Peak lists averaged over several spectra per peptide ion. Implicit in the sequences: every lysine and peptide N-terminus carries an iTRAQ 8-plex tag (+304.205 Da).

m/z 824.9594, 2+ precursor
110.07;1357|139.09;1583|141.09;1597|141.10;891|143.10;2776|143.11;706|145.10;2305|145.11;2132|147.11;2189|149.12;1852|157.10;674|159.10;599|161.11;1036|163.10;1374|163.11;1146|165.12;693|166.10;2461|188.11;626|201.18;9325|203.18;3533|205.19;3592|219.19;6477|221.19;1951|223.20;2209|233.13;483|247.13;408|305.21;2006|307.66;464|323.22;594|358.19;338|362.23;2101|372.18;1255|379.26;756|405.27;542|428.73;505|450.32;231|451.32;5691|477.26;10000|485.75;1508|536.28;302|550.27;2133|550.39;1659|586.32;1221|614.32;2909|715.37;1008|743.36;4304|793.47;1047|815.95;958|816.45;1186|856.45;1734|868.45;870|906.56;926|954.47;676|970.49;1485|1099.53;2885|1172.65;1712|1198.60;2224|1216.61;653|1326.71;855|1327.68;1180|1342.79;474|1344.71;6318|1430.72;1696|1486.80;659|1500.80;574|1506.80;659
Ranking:
#1 GDHELNEVK, 99%
PTMs: only the fixed ones; Calculated mass: 1647.9042 Da; Explained intensity: 42%; Organism: Escherichia coli; Residues the ladder does not order: none
Peak labels:
110.07 → H immonium
305.21 → tag ion
362.23 → b1
372.18 → b4^2+
428.73 → b5^2+
451.32 → y1
477.26 → b2
485.75 → b6^2+
550.27 → b7^2+
550.39 → y2
586.32 → a3
614.32 → b3
715.37 → a4
743.36 → b4
793.47 → y4
815.95 → parent-H2O^2+
816.45 → parent-NH3^2+
856.45 → b5
906.56 → y5
970.49 → b6
1099.53 → b7
1172.65 → y7
1198.60 → b8

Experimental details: Sample origin: Escherichia coli. Note that fragmentation was by HCD.